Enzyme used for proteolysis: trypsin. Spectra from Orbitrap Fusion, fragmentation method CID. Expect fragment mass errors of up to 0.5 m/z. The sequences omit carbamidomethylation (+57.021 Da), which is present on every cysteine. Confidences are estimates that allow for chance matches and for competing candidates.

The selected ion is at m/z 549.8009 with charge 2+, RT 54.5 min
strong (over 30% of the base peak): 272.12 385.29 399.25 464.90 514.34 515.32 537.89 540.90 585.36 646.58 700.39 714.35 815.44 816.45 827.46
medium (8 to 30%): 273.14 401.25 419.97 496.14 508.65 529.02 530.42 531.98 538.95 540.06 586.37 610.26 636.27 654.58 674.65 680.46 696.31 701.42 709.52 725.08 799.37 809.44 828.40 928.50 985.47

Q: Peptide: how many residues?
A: Peptide length = 10 residues.

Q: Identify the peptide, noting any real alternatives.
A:
* LGLDDAEIPR 99%

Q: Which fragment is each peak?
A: y2 (272.12), y3 (385.29), y4 (514.34), y5 (585.36), y6 (700.39), y7 (815.44), y8 (928.50), y8(2+) (464.90), y9 (985.47), b4 (399.25), b7 (714.35), b8 (827.46), b7-H2O (696.31), b8-H2O (809.44), precursor-H2O(2+) (540.90), y4+i (515.32), y5+i (586.37), y6+i (701.42), y7+i (816.45), b8+i (828.40)

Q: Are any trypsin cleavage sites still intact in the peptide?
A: Missed sites: 0.

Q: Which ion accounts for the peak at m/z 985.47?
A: Ion: y9. m/z: 985.47. Corresponds to the last 9 residues (GLDDAEIPR), charge 1+.

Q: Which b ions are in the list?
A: b4, b7 and b8.

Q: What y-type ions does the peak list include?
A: y2, y3, y4, y5, y6, y7, y8 and y9.